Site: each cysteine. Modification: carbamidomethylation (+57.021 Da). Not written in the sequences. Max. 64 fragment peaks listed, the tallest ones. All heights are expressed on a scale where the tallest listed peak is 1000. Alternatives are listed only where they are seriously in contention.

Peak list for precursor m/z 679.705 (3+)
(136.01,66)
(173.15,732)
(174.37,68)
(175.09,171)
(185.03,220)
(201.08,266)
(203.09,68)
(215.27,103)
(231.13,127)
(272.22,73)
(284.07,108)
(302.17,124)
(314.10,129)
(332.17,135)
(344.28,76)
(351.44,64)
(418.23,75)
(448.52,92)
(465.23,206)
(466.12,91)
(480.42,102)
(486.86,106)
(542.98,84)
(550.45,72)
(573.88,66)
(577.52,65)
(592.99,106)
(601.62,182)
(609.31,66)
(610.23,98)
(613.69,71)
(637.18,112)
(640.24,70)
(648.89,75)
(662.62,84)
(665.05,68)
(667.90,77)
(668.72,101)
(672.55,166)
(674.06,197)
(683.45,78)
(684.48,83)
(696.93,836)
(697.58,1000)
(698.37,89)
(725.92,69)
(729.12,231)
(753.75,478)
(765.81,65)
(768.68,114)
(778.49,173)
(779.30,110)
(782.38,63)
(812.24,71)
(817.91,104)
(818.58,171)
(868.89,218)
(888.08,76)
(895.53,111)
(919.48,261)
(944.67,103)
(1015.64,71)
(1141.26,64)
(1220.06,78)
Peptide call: SLTTEIPGITELVGHAKDR - 99%
Mods: none; Calculated mass: 2036.0902 Da; Matched intensity: 43%; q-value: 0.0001; Measured neutral mass: 2036.093 Da; Order not shown by the fragments: S1-L2, P7-E11, G14-A16, K17-D18
Ions assigned: 173.15 (a2); 175.09 (y1); 201.08 (b2); 272.22 (y2-H2O); 284.07 (b3-H2O); 302.17 (b3); 418.23 (y3); 465.23 (y13+++); 609.31 (y5-NH3); 674.06 (precursor-H2O+++); 683.45 (y6); 696.93 (y13++); 753.75 (y14++); 782.38 (y7); 817.91 (y15++); 868.89 (y16++); 895.53 (y8); 919.48 (y17++)

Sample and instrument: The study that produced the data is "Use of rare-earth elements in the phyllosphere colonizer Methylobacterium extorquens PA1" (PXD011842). The biological material was derived from Methylorubrum extorquens PA1. Experimental condition: strain: PA1; material: bacterial cells. Proteolysis: trypsin. Measured on Orbitrap Fusion (HCD). The fragment scans are low resolution (about ±0.5 m/z).